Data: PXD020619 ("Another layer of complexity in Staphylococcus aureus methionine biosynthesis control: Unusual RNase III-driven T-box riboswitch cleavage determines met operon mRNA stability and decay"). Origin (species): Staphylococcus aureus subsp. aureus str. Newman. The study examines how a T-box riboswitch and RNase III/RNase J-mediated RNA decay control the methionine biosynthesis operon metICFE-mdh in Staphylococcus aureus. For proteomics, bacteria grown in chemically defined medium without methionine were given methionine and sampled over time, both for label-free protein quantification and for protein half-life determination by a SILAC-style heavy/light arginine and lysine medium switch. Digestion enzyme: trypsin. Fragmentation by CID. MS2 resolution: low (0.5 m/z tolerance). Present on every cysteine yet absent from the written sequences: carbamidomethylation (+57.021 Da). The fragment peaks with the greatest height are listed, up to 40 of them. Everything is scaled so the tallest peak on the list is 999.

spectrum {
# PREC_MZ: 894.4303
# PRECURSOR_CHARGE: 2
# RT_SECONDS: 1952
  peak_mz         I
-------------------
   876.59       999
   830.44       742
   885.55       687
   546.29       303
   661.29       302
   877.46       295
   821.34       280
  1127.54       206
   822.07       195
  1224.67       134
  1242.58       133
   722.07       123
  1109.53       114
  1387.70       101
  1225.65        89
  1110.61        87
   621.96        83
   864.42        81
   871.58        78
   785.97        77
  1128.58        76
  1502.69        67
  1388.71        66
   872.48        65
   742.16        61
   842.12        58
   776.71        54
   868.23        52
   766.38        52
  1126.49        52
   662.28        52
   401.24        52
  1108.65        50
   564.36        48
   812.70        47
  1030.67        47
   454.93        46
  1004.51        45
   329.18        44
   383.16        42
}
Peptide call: ERDINRDIDDAEQAK, probability 0.99
Modifications: none
Calculated monoisotopic mass: 1786.8446 Da
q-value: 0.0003
Protein match: ATP synthase subunit b (atpF, A6QIV1)
Species: Staphylococcus aureus
Order not shown by the fragments: E1-R2, I4-R6, D7-D9, A11-E12, A14-K15
Peaks accounted for: 546.29 y5 | 661.29 y6 | 1004.51 y9 | 1387.70 y12 | 1502.69 y13 | 401.24 b3 | 1127.54 b9 | 564.36 b9++ | 1242.58 b10 | 621.96 b10++ | 722.07 b12++ | 785.97 b13++ | 329.18 y3-NH3 | 383.16 b3-H2O | 766.38 b6-H2O | 1109.53 b9-H2O | 1224.67 b10-H2O | 885.55 prec-H2O++ | 662.28 y6 M+1 | 1110.61 b9-H2O M+1 | 1128.58 b9 M+1 | 1225.65 b10-H2O M+1 | 1388.71 y12 M+1